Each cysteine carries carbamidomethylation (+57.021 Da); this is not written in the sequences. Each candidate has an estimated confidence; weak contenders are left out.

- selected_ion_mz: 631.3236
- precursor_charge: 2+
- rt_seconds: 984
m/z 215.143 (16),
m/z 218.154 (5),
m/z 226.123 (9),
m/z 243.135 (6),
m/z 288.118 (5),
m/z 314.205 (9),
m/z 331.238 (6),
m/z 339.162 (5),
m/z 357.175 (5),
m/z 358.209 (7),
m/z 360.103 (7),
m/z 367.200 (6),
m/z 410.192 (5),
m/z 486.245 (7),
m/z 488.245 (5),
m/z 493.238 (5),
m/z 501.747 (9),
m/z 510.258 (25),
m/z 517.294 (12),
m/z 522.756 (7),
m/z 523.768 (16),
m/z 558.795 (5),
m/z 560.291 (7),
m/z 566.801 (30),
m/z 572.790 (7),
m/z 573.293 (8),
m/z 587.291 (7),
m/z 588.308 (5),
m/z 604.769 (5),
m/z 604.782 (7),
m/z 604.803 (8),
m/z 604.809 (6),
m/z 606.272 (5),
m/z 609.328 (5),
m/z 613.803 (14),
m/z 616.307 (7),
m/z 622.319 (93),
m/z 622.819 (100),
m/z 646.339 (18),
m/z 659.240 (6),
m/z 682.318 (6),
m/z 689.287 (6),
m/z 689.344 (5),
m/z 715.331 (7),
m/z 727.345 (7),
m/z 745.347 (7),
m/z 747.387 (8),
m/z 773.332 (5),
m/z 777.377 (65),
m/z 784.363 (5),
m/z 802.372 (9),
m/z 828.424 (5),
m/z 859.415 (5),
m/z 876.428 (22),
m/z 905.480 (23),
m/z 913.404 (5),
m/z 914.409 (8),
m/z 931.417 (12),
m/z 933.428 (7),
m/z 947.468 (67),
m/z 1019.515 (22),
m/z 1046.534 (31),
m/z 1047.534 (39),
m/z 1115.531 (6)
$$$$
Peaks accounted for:
218.15: y2 +AK
331.24: y3 +I
517.29: y5 +GE
646.34: y6 +E
777.38: y7 +M
905.48: y8 +K
1019.52: y9 +N
510.26: y9++
566.80: y10++ +L
243.14: b2 +EL
357.18: b3 +N
616.31: b5 +KM
745.35: b6 +E
802.37: b7 +G
931.42: b8 +E
522.76: b9++ +I
1115.53: b10 +A
314.21: y3-NH3
501.75: y9-NH3++
339.16: b3-H2O
727.35: b6-H2O
784.36: b7-H2O
913.40: b8-H2O
215.14: a2
622.32: p-H2O++
622.82: p-NH3++
Suggested sequence: ELNKMEGEIAK
Estimated probability: 99%
Formula: C53H92N14O19S | Explained intensity: 57% | Order taken from the database: none

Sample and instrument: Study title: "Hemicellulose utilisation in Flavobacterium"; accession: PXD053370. The material is from Flavobacterium sp. F52. Sample details: strain: DSM2064 (UW101); material: whole cells; medium: minimal A medium with glucose. The proteins had been digested by trypsin. Note that the instrument was Orbitrap Fusion.